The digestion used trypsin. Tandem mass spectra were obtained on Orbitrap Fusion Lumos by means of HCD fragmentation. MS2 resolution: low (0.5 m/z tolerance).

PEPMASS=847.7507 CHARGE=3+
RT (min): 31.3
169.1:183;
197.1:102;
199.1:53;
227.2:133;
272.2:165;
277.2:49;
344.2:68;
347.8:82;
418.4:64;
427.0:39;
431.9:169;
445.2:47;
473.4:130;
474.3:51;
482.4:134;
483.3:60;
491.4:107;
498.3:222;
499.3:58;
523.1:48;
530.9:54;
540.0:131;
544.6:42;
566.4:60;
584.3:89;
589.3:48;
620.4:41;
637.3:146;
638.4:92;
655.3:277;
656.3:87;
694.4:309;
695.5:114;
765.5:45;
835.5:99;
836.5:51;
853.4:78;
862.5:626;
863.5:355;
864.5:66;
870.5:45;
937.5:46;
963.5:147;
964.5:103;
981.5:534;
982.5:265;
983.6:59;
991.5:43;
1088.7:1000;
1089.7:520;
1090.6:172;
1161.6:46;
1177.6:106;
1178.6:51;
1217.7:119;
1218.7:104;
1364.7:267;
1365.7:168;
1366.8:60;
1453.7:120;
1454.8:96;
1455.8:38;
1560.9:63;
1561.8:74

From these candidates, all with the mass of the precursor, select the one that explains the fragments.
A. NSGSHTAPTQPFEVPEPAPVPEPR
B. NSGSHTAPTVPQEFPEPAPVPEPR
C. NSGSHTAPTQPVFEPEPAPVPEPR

Chosen: C (NSGSHTAPTQPVFEPEPAPVPEPR). For the b and y ions, the match counts are 20 for A, 19 for B and 24 for C.

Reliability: almost certain
Fragment annotation: 272.2 -> y(2) +PR, 498.3 -> y(4) +PE, 694.4 -> y(6) +PV, 347.8 -> y(6) 2+, 765.5 -> y(7) +A, 862.5 -> y(8) +P, 431.9 -> y(8) 2+, 991.5 -> y(9) +E, 1088.7 -> y(10) +P, 1217.7 -> y(11) +E, 1364.7 -> y(12) +F, 1560.9 -> y(14) +PV, 584.3 -> b(6), 655.3 -> b(7) +A, 853.4 -> b(9) +PT, 981.5 -> b(10) +Q, 491.4 -> b(10) 2+, 540.0 -> b(11) 2+ +P, 1177.6 -> b(12) +V, 589.3 -> b(12) 2+, 1453.7 -> b(14) +FE, 1161.6 -> y(22)-H2O 2+, 566.4 -> b(6)-H2O, 637.3 -> b(7)-H2O, 835.5 -> b(9)-H2O, 963.5 -> b(10)-H2O, 482.4 -> b(10)-H2O 2+, 499.3 -> y(4) M+1, 656.3 -> b(7) M+1, 695.5 -> y(6) M+1, 836.5 -> b(9)-H2O M+1, 863.5 -> y(8) M+1, 982.5 -> b(10) M+1, 1089.7 -> y(10) M+1, 1178.6 -> b(12) M+1, 1218.7 -> y(11) M+1, 1365.7 -> y(12) M+1, 1454.8 -> b(14) M+1, 1561.8 -> y(14) M+1